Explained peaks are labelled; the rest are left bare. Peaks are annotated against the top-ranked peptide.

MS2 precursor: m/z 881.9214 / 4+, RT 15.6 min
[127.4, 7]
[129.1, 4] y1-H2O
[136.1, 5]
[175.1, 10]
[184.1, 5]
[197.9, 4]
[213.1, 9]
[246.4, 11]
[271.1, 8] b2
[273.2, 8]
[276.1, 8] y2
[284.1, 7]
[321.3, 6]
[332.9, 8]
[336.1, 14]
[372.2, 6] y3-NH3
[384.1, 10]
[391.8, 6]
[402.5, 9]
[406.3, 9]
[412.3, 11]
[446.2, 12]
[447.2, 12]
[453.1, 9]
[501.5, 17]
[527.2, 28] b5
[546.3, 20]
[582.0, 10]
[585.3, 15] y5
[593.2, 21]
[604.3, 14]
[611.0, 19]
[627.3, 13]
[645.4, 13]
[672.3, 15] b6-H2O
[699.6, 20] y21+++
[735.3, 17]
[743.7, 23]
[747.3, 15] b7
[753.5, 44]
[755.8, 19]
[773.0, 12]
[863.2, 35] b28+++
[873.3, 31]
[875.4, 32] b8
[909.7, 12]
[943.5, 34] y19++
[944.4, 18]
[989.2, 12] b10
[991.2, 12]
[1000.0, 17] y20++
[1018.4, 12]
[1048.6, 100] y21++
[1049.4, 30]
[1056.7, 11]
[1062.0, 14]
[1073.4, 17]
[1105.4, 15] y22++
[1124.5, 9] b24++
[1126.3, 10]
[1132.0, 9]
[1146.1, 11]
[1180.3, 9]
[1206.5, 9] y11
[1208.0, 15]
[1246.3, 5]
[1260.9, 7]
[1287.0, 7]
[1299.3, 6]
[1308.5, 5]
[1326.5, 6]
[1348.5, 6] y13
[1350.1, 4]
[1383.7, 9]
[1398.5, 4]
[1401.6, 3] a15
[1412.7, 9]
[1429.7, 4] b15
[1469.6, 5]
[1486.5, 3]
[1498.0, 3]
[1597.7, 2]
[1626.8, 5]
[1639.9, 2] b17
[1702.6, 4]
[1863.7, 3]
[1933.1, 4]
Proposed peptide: NRNAAYGQGGGPDGNPLGGAQSHAAPGNESHPVLEK
How sure: 90%
Modifications: none
Chemical formula: C147H226N50O52
Mass error: -0.3 ppm
Intensity explained: 36%
Bonds covered: 15 of 35
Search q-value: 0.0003
Protein match: YTH domain-containing family protein (XELAEV_18043576mg, A0A974H2I5)
Location: 354-389
Organism: Xenopus laevis
Precursor neutral mass: 3523.656 Da
Order taken from the database: N1-R2, N3-A5, Y6-G7, G11-G14, G18-H23, P26-N28, E29-H31, P32-L34, E35-K36

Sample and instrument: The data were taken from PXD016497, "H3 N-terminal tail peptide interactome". The sample analysed here came from Xenopus laevis. Recorded for this sample: material: egg extract; extract: biotinylated H3.3 N-terminal tail peptide pull-down, streptavidin beads. Protein cleavage by trypsin. These are HCD spectra acquired on Orbitrap Fusion. Fragments were measured at unit resolution, so match them within 0.5 m/z.